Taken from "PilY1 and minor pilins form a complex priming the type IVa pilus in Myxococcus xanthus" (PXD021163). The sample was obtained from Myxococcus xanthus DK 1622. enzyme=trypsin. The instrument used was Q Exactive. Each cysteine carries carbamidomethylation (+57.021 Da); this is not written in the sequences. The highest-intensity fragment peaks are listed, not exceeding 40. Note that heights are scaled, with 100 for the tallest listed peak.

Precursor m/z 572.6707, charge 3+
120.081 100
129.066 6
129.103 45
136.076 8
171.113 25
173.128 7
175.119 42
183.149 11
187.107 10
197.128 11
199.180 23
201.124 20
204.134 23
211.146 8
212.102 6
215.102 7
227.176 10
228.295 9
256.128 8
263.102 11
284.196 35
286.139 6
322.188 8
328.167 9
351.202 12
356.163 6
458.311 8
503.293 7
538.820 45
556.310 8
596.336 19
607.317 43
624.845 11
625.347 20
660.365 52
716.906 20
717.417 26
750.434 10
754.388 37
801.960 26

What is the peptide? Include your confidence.
IGLIAGN(deam)GRLPFLFAR (confidence 99%)

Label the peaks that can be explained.
  175.119 y1
  750.434 y6
  538.820 y9^2+
  596.336 y10^2+
  624.845 y11^2+
  660.365 y12^2+
  716.906 y13^2+
  801.960 y15^2+
  171.113 b2
  284.196 b3
  129.066 int. AG
  183.149 int. LP-28
  199.180 int. LI-28
  211.146 int. LP
  227.176 int. LI
  120.081 Imm-F

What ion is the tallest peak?
Identity of m/z 120.081: Imm-F - the immonium ion of phenylalanine.

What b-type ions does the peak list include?
b2 and b3.